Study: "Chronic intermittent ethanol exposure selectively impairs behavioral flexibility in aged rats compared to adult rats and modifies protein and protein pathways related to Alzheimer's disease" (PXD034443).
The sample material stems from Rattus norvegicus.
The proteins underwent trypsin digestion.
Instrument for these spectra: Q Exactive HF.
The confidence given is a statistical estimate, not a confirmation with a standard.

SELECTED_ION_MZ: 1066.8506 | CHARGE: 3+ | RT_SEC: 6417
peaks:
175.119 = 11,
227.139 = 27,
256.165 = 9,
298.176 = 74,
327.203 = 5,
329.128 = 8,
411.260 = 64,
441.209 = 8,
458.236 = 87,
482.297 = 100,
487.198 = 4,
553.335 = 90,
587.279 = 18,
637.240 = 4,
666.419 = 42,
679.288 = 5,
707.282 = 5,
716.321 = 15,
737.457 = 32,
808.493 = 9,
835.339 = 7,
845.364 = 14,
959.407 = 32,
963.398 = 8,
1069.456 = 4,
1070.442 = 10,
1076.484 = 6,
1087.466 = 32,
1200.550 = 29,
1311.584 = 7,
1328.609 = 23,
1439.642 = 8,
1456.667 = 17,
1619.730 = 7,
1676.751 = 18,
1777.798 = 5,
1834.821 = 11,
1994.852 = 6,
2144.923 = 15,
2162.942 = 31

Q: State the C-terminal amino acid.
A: Arginine (R).

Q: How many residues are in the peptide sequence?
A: A total of 30 residues.

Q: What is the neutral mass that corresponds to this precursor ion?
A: 3197.530 Da. Working: subtract the proton mass 1.00728 from the m/z, then multiply by 3.

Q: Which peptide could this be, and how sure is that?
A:
#1 (ac)-ALALAALAAVEPAC(cam)GTGYQQLQNEEEPGER | almost certain, 99%

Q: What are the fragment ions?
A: 482.297 b5 | 553.335 b6 | 458.236 y4 | 298.176 b3 | 411.260 b4 | 666.419 b7 | 737.457 b8 | 1087.466 y9 | 959.407 y8 | 2162.942 y19 | 1200.550 y10 | 227.139 b2 | 1328.609 y11 | 587.279 y5 | 1676.751 y14 | 1456.667 y12 | 716.321 y6 | 2144.923 y19-H2O | 845.364 y7 | 175.119 y1 | 1834.821 y16 | 1070.442 y9-NH3 | 808.493 b9 | 256.165 int ALA | 1439.642 y12-NH3 | 441.209 y4-NH3 | 329.128 int PAC(cam) | 1311.584 y11-NH3 | 1619.730 y13 | 1994.852 y17 | 1777.798 y15 | 327.203 int ALAA | 1069.456 y9-H2O | 487.198 int PAC(cam)GT

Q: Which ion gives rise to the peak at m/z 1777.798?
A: The peak at m/z 1777.798 belongs to y15, i.e. the last 15 residues (TGYQQLQNEEEPGER), charge 1+.

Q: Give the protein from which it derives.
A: NEDD4 family-interacting protein 1 (Ndfip1, Q5U2S1), residues 2 to 31.

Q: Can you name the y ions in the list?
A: y1, y4, y5, y6, y7, y8, y9, y10, y11, y12, y13, y14, y15, y16, y17 and y19.

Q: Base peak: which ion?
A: m/z: 482.297 | Ion: b5 | Description: the first 5 residues (ALALA), charge 1+